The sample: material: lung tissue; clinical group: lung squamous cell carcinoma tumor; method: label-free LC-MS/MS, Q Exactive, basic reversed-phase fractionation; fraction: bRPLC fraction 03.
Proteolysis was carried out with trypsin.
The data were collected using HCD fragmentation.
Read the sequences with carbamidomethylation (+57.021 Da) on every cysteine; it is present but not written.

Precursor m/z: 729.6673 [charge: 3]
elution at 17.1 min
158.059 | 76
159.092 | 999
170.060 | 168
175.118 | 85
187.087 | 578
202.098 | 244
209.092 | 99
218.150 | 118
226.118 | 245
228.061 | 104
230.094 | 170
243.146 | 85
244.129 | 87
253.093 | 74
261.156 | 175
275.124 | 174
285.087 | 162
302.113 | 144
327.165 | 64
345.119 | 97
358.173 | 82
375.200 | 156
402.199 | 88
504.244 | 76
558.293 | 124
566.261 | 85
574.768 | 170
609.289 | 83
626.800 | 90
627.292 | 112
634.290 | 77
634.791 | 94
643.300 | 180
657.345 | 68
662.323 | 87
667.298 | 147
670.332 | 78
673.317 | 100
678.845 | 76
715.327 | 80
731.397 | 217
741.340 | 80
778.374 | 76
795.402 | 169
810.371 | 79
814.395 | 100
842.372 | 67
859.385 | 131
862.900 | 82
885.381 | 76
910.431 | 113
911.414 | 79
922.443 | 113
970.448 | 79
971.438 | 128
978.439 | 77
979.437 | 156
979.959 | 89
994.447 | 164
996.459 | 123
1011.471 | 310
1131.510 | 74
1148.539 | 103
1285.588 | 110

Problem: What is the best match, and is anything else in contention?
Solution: [+43.0058]-WDTNKVDHHTDKYENNK 99%

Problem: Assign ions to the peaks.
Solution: {"159.09": "imm. W", "202.10": "a1", "230.09": "b1", "243.15": "y2-H2O", "244.13": "y2-NH3", "253.09": "internal-DH", "261.16": "y2", "275.12": "internal-HH", "345.12": "b2", "358.17": "y3-NH3", "375.20": "y3", "504.24": "y4", "566.26": "y9-NH3^2", "574.77": "y9^2", "634.29": "y10-H2O^2", "634.79": "y10-NH3^2", "643.30": "y10^2", "667.30": "y5", "741.34": "y12-H2O^2", "778.37": "y6-NH3", "795.40": "y6", "814.40": "y13^2", "842.37": "b13^2", "862.90": "y14-NH3^2", "885.38": "b7-NH3", "910.43": "y7", "970.45": "y16-H2O^2", "979.44": "y16^2", "994.45": "y8-NH3", "1011.47": "y8", "1131.51": "y9-NH3", "1148.54": "y9", "1285.59": "y10"}

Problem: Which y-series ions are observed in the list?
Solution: y2, y3, y4, y5, y6, y7, y8, y9, y10, y13 and y16.

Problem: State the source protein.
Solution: Coagulation factor XIII A chain (F13A1, P00488), residues 58 to 74.